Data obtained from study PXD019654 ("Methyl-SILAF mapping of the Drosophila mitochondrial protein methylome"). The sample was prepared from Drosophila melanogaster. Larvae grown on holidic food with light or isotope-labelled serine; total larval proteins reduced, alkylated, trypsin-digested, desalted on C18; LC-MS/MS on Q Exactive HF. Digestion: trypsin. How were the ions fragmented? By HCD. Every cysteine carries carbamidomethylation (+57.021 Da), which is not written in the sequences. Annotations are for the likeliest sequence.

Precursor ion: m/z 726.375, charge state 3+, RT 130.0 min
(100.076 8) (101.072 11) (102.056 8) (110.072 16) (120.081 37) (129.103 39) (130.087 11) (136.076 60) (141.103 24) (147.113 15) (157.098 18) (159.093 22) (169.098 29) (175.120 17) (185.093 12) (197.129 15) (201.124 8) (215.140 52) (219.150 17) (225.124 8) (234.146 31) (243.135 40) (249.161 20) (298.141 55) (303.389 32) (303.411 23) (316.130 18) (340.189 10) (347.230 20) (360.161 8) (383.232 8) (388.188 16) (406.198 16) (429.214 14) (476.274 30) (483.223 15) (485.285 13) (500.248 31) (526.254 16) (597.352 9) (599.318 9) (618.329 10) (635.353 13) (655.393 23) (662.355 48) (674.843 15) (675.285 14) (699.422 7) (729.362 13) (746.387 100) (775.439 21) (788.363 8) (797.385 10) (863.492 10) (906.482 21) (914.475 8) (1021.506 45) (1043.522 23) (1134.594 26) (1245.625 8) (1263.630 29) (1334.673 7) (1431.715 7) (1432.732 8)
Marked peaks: 101.072 Imm-Q, 102.056 Imm-E, 120.081 Imm-F, 129.103 y1-H2O, 130.087 y1-NH3, 141.103 internal PA-CO, 147.113 y1, 159.093 Imm-W, 169.098 internal PA, 201.124 internal IS, 215.140 internal EI-CO, 219.150 a2, 225.124 internal EI-H2O, 234.146 y2, 243.135 internal EI, 298.141 internal PAE, 316.130 internal WE, 347.230 y3, 360.161 internal IDM, 429.214 internal LWE, 476.274 y4, 526.254 internal PAEID, 618.329 b6, 662.355 y5, 729.362 b7-NH3, 746.387 b7, 775.439 y6, 906.482 y7, 914.475 b9, 1021.506 y8, 1043.522 b10, 1134.594 y9, 1245.625 y10-H2O, 1263.630 y10, 1334.673 y11, 1431.715 y12
Proposed sequence: FVKGDAQPAEIDMLWEISK
Certainty: confident
Also possible: n/a
Chemical formula: C99H153N23O30S
Calculated mass: 2176.0874 Da
Matched intensity: 66%
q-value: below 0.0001